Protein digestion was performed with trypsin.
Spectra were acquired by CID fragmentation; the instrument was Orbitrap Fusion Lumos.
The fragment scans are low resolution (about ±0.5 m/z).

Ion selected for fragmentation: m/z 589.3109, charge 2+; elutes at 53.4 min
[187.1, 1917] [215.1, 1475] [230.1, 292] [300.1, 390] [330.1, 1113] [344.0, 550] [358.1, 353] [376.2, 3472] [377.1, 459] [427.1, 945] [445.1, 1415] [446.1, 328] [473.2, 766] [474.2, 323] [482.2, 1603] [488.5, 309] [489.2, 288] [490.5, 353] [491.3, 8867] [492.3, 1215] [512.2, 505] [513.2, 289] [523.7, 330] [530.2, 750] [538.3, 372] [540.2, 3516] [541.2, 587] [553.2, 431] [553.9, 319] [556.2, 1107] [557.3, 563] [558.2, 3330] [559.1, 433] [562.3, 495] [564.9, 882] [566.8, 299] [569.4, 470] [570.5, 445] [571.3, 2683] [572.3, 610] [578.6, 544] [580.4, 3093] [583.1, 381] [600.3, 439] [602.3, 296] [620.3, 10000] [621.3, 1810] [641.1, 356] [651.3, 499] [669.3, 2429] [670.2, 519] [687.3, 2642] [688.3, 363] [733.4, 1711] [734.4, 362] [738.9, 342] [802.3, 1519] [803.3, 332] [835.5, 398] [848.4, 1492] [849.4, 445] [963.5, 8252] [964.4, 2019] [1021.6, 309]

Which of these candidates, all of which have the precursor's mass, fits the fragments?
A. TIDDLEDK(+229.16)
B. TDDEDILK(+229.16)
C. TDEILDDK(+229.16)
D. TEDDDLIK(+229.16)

Select A (TIDDLEDK(+229.16)). For the b and y ions, the match counts are 14 for A, 5 for B, 6 for C and 6 for D.

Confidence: very strong
Annotation: y1 +K(+229.16) = 376.2 | y2 +D = 491.3 | y3 +E = 620.3 | y4 +L = 733.4 | y5 +D = 848.4 | y6 +D = 963.5 | y6 2+ = 482.2 | b2 +TI = 215.1 | b3 +D = 330.1 | b4 +D = 445.1 | b5 +L = 558.2 | b6 +E = 687.3 | b7 +D = 802.3 | y3-H2O = 602.3 | b4-H2O = 427.1 | b5-H2O = 540.2 | b6-H2O = 669.3 | a2 = 187.1 | precursor-H2O 2+ = 580.4 | y1 13C = 377.1 | b4 13C = 446.1 | y2 13C = 492.3 | b5-H2O 13C = 541.2 | b5 13C = 559.1 | y3 13C = 621.3 | b6-H2O 13C = 670.2 | b6 13C = 688.3 | y4 13C = 734.4 | b7 13C = 803.3 | y5 13C = 849.4 | y6 13C = 964.4